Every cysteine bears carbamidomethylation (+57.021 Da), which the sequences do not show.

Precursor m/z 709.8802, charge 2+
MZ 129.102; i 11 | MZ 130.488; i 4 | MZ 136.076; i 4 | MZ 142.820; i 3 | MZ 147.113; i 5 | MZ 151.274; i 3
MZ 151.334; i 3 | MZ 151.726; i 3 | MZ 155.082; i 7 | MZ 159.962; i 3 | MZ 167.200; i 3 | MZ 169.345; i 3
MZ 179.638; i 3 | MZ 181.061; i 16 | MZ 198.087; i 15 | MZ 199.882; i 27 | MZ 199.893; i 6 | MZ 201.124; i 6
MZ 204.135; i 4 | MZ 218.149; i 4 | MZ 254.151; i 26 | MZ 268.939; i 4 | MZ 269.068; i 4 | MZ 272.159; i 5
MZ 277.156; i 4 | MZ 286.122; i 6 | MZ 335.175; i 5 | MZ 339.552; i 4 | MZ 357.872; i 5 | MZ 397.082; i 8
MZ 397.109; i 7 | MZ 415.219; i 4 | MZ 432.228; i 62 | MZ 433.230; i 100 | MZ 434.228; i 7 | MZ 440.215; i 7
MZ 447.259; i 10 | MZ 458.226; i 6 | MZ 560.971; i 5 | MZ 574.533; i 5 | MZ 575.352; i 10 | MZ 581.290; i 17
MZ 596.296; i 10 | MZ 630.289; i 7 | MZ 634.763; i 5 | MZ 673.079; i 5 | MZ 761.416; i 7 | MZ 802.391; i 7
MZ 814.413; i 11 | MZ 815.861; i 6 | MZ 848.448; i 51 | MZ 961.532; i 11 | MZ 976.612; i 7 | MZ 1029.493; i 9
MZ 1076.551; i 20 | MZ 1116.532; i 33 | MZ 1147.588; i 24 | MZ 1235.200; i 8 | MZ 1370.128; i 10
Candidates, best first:
- GTIADISADKTQAK	0.99
Chemical formula: C59H103N17O23
Cleavages seen: 9 of 13
Measured neutral mass: 1417.746 Da
Peak annotations:
- 147.113: y1
- 218.149: y2
- 447.259: y4
- 575.352: y5
- 761.416: y7
- 848.448: y8
- 961.532: y9
- 1076.551: y10
- 1147.588: y11
- 272.159: b3
- 458.226: b5
- 129.102: y1-H2O
- 201.124: y2-NH3
- 254.151: b3-H2O
- 440.215: b5-H2O

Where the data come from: Experimental condition: organism: Treponema phagedenis; material: cell pellet. Proteins were proteolysed with trypsin. Analysis was carried out on Q Exactive.